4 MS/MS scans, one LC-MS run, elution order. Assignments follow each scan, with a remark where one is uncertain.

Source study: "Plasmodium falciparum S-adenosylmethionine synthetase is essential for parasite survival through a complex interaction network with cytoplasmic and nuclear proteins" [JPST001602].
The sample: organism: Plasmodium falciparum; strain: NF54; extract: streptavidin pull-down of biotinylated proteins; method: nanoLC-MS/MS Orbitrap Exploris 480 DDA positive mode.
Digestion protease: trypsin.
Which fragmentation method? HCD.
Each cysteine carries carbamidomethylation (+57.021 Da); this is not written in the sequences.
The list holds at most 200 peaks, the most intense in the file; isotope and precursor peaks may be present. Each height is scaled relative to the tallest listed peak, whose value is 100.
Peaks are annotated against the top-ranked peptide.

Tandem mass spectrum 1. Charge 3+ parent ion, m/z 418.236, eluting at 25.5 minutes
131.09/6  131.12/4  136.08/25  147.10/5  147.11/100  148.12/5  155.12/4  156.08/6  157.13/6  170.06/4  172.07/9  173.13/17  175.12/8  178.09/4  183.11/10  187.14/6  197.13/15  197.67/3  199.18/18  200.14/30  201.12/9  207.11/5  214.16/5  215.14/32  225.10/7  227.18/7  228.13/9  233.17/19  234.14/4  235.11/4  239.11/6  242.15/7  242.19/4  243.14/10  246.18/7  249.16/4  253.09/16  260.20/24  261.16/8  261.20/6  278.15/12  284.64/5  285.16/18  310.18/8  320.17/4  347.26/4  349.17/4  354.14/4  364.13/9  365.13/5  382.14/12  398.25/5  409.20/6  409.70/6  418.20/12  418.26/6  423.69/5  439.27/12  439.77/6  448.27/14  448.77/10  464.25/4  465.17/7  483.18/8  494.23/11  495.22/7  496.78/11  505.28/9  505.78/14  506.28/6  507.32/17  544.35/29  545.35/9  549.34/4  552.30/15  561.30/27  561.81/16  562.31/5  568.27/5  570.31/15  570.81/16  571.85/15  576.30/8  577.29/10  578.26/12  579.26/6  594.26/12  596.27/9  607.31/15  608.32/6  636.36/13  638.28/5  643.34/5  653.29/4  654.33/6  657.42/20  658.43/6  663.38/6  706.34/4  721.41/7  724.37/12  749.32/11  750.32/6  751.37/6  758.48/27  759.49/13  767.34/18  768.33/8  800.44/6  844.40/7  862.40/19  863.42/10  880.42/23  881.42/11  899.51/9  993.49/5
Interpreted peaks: [(147.11, "y1"), (260.20, "y2"), (187.14, "y3(2+)"), (544.35, "y5"), (657.42, "y6"), (758.48, "y7"), (448.27, "y8(2+)"), (505.78, "y9(2+)"), (570.31, "y10(2+)"), (243.14, "b2"), (495.22, "b4"), (596.27, "b5"), (880.42, "b8"), (993.49, "b9"), (242.19, "y2-18"), (439.27, "y8-18(2+)"), (496.78, "y9-18(2+)"), (561.30, "y10-18(2+)"), (578.26, "b5-18"), (862.40, "b8-18"), (215.14, "a2"), (285.16, "internal IGN"), (354.14, "internal DHT"), (364.13, "internal EDH-18"), (382.14, "internal EDH"), (483.18, "internal EDHT"), (148.12, "y1 isotope"), (261.20, "y2 isotope"), (365.13, "internal EDH-18 isotope"), (439.77, "y8-18(2+) isotope"), (448.77, "y8(2+) isotope"), (506.28, "y9(2+) isotope"), (545.35, "y5 isotope"), (561.81, "y10-18(2+) isotope"), (562.31, "y10-18(2+) 2nd isotope"), (570.81, "y10(2+) isotope"), (579.26, "b5-18 isotope"), (759.49, "y7 isotope"), (881.42, "b8 isotope")]
Putative IDs:
1) LEDHTIGNLIK (99%)
Elemental formula: C55H93N15O18

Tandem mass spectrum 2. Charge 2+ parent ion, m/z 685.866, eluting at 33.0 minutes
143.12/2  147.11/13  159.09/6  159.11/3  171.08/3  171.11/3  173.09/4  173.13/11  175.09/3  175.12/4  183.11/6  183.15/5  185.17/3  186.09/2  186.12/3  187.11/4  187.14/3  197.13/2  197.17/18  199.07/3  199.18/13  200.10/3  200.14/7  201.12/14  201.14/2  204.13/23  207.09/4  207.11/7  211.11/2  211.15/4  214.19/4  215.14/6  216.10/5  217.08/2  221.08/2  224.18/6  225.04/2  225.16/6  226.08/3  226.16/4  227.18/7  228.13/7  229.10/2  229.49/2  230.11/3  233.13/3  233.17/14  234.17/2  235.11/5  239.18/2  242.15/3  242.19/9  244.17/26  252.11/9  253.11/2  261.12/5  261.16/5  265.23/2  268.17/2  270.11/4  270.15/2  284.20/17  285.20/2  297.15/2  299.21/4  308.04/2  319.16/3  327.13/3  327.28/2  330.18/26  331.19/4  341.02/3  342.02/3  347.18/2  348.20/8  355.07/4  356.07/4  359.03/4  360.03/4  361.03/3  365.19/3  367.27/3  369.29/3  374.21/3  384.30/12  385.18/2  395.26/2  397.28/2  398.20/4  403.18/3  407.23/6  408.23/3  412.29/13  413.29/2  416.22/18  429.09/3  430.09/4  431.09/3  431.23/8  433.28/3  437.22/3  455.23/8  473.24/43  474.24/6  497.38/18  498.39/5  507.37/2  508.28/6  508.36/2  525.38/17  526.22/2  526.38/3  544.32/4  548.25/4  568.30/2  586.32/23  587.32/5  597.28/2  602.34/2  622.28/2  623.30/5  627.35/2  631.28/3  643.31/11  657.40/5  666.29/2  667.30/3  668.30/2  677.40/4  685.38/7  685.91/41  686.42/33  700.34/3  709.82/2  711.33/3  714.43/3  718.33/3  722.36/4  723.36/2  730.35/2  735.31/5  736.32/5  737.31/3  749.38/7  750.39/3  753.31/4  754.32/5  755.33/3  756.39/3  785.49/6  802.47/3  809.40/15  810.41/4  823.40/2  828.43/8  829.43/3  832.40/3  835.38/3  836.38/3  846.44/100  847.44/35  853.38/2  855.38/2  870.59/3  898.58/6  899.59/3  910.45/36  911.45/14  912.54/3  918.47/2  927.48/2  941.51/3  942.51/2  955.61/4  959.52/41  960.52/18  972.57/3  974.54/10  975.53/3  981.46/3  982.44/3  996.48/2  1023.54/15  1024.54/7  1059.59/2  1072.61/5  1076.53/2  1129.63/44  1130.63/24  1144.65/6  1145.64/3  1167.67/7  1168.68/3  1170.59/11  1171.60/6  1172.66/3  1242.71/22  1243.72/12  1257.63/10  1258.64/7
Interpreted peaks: [(147.11, "y1"), (244.17, "y2"), (407.23, "y3"), (508.28, "y4"), (623.30, "y5"), (722.36, "y6"), (809.40, "y7"), (910.45, "y8"), (1023.54, "y9"), (1257.63, "y11"), (201.12, "b2"), (348.20, "b3"), (226.16, "y2-18"), (183.11, "b2-18"), (330.18, "b3-18"), (544.32, "b5-18"), (173.13, "a2"), (331.19, "b3-18 isotope"), (408.23, "y3 isotope"), (723.36, "y6 isotope"), (810.41, "y7 isotope"), (911.45, "y8 isotope"), (1024.54, "y9 isotope"), (1258.64, "y11 isotope")]
Putative IDs:
1) ISFLTSVDTYPK (99%)
Elemental formula: C64H99N13O20
Likely interfering peptide: KLGILPYLGPDGK [z=2] - y2 204.13, b2 242.19, b3 299.21, y3 319.16, b4 412.29, y4 416.22, y5 473.24, b5 525.38, y6 586.32, y7 749.38, b7 785.49, y8 846.44, b8 898.58, y9 959.52, y10 1072.61, y11 1129.63, b11 1167.67, y12 1242.71

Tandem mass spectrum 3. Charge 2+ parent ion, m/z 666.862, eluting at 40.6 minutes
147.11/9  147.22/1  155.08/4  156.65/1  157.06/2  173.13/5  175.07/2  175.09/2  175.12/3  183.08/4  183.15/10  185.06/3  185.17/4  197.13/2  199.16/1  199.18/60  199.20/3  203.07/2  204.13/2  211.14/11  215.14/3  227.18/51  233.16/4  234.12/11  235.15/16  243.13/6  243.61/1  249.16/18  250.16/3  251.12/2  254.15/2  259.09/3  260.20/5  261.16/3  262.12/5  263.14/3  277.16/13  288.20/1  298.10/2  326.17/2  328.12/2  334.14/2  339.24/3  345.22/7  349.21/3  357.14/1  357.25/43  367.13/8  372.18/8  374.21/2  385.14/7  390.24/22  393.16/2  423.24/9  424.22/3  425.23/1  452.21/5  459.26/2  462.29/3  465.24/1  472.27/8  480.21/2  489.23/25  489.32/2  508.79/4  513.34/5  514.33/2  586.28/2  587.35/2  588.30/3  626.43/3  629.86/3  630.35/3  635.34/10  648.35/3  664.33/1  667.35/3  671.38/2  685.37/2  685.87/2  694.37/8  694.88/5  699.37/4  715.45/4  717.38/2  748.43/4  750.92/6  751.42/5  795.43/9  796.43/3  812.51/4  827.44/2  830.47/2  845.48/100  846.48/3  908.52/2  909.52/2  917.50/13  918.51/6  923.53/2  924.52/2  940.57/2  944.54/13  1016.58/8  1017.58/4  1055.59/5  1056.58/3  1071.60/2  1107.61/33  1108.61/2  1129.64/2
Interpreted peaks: [(147.11, "y1"), (260.20, "y2"), (513.34, "y5"), (626.43, "y6"), (812.51, "y7"), (940.57, "y8"), (1071.60, "y9"), (262.12, "b2"), (393.16, "b3"), (923.53, "y8-17"), (234.12, "a2")]
Putative IDs:
1) NFMQWIGPVIK (75%)
2) NFMQWIGVPIK (15%)
The order of two neighbouring residues is in doubt.
Likely interfering peptide: LIYVPLYDPLK [z=2] - b2 227.18, y3 357.25, b3 390.24, y5 635.34, y6 748.43, y7 845.48, y9 1107.61

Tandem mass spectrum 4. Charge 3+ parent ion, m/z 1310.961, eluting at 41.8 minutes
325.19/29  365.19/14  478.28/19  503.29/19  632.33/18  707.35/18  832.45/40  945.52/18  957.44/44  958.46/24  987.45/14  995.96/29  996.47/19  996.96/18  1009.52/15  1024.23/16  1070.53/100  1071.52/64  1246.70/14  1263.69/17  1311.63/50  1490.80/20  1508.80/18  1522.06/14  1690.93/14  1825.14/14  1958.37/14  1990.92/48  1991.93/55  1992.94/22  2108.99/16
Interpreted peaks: [(503.29, "y4"), (632.33, "y5"), (832.45, "y7"), (945.52, "y8"), (1246.70, "y11"), (1990.92, "y17"), (995.96, "y17(2+)"), (365.19, "b3"), (478.28, "b4"), (707.35, "b6"), (957.44, "b8"), (1070.53, "b9"), (987.45, "y17-17(2+)"), (325.19, "internal PLN"), (958.46, "b8 isotope"), (1991.93, "y17 isotope"), (1992.94, "y17 2nd isotope")]
Putative IDs:
1) INHINDSYIPLNISCWPCEDNESTLLSLEIENK (90%)
Elemental formula: C170H264N44O59S2